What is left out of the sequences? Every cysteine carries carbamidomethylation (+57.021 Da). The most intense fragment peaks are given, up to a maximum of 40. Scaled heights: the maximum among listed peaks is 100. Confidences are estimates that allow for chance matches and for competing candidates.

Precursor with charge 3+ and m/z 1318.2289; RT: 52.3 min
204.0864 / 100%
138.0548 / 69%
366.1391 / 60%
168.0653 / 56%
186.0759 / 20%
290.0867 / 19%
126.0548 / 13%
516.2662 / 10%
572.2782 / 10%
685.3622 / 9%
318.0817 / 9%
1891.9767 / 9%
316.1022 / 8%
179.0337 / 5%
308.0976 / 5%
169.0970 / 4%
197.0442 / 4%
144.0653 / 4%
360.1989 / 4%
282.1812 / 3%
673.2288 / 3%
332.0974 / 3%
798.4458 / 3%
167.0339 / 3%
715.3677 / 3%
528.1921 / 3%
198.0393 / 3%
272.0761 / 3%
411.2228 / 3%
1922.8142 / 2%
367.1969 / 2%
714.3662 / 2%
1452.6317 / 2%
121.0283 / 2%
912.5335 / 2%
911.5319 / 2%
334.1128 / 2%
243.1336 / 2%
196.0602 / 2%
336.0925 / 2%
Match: none found
Measured neutral mass: 3951.665 Da

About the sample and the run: Species of origin: Mus musculus. Conditions of this sample: material: blood plasma. Digested with trypsin. Fragmentation method: HCD.